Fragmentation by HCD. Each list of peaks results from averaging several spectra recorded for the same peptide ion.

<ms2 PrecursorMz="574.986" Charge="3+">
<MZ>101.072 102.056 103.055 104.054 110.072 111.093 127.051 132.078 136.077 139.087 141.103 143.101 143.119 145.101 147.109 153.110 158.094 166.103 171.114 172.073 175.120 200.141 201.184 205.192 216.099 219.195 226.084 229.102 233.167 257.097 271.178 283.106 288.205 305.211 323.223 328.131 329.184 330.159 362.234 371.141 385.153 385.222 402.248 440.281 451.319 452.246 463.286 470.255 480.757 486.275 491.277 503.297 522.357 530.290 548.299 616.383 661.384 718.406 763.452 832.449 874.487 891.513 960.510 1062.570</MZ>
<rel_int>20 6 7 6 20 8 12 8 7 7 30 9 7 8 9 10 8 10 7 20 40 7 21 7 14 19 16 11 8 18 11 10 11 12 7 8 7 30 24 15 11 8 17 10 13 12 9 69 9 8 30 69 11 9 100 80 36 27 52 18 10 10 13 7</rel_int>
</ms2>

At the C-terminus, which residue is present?
That is arginine (R).

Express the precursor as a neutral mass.
Applying (m/z − 1.00728) × 3 yields 1721.936 Da.

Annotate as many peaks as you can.
175.120 y1, 288.205 y2, 402.248 y3, 503.297 y4, 616.383 y5, 763.452 y6, 891.513 y7, 1062.570 y9, 362.234 b1, 491.277 b2, 548.299 b3, 661.384 b4, 718.406 b5, 832.449 b6, 960.510 b7, 158.094 y1-NH3, 271.178 y2-NH3, 385.222 y3-NH3, 486.275 y4-NH3, 874.487 y7-NH3, 530.290 b3-H2O, 463.286 a2, 143.119 int GL-CO, 171.114 int GL, 172.073 int GN, 216.099 int TN, 329.184 int LTN, 101.072 imm. Q, 102.056 imm. E, 305.211 intact tag

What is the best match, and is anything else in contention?
(itraq8)-GEGLGNQFLTNIR - firm